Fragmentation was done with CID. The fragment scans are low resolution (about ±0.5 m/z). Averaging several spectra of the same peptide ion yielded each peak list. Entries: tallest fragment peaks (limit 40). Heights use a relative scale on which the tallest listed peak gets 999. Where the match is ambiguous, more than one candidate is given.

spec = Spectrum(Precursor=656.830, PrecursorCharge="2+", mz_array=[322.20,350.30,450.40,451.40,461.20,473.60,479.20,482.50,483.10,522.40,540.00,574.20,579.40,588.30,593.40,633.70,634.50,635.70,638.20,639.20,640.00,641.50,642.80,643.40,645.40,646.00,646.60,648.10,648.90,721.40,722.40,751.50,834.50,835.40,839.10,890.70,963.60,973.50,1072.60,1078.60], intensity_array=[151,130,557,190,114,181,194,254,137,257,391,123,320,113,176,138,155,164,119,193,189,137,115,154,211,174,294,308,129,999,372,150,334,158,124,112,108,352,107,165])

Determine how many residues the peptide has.
It contains 11 residues.

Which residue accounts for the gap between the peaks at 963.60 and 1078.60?
The match is aspartate (D): gap 115.00, residue mass 115.03.

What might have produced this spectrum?
- SFDEIAAEFRK (confident, 99%)

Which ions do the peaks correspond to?
721.40 → y6
450.40 → y3
540.00 → y9^2
722.40 → y6 M+1
834.50 → y7
579.40 → y4
648.10 → parent-18^2
482.50 → y8^2
645.40 → b6-18
479.20 → b4
451.40 → y3 M+1
1078.60 → y9
835.40 → y7 M+1
322.20 → a3
350.30 → b3
574.20 → b5-18
461.20 → b4-18
963.60 → y8

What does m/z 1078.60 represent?
At m/z 1078.60 the ion is y9, which denotes the last 9 residues (DEIAAEFRK), charge 1+.

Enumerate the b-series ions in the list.
b3 and b4.

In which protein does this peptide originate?
Solute carrier family 2, facilitated glucose transporter member 2 (Slc2a2, P12336), residues 489 to 499.

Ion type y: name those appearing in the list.
y3, y4, y6, y7, y8 and y9.